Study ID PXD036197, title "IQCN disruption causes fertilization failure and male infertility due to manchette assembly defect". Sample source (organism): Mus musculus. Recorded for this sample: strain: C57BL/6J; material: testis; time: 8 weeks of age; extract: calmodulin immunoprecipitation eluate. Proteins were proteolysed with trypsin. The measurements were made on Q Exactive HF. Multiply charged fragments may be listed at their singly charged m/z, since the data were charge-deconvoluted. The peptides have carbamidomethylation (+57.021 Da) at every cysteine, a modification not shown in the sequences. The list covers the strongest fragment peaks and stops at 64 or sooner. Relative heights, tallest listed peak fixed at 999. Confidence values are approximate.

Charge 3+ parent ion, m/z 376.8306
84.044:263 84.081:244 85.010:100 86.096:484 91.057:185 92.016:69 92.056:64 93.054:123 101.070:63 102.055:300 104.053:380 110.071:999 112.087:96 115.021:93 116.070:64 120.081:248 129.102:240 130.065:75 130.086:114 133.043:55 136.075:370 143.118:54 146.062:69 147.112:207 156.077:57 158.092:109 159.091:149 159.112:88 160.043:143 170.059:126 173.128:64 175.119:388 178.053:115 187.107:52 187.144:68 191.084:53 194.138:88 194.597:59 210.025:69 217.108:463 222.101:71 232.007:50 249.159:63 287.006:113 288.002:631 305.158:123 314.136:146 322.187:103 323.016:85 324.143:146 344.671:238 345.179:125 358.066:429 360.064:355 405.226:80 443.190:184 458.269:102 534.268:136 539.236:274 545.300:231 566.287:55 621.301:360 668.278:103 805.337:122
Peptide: HWHEGCFR [confident, 99%]
Mods: only the fixed ones
Calculated mass: 1127.4719 Da
Mass error: -1.7 ppm
Matched intensity: 33%
Bond coverage: 5 of 7
From protein: Four and a half LIM domains protein 5 (Fhl5, Q9WTX7)
Taxon: Mus musculus
Fragment annotation:
175.119  y1
322.187  y2
539.236  y4
668.278  y5
805.337  y6
324.143  b2
158.092  y1-NH3
305.158  y2-NH3
443.190  b3-H2O
222.101  b3-H2O(2+)
84.044  imm E-H2O
102.055  imm E
110.071  imm H
112.087  imm R-NH3
120.081  imm F
133.043  imm C(cam)
159.091  imm W